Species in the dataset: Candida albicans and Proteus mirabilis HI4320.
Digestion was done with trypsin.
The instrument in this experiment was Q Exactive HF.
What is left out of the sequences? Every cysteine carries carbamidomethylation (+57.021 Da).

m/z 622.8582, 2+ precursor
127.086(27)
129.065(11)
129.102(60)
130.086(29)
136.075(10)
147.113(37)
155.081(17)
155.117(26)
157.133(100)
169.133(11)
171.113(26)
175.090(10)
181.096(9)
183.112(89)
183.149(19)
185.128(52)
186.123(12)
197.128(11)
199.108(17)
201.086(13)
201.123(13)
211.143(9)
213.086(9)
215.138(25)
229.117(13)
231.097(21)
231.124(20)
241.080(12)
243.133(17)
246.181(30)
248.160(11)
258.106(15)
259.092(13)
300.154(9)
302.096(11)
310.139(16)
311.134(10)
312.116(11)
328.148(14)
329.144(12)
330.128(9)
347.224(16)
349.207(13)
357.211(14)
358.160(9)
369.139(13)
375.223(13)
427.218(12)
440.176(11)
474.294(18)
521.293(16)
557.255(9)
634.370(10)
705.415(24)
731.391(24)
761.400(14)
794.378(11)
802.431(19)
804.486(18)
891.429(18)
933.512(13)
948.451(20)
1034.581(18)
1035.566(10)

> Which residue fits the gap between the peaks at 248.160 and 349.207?
The observed gap, 101.047, agrees with the residue mass of threonine (T), 101.048.

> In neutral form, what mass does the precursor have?
M = (m/z − 1.00728) × 2 = 1243.702 Da.

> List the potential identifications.
LPTEVALTATTK, probability 99%

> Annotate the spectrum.
129.102 [y1-18]; 130.086 [y1-17]; 147.113 [y1]; 183.149 [a2]; 211.143 [b2]; 248.160 [y2]; 349.207 [y3]; 521.293 [y5]; 634.370 [y6]; 705.415 [y7]; 804.486 [y8]; 933.512 [y9]; 1034.581 [y10]
Apparently also in the isolation window: ALEEAGAEVEVK [z=2] - 185.128 [b2]; 246.181 [y2]; 375.223 [y3]; 474.294 [y4]; 731.391 [y7]; 802.431 [y8]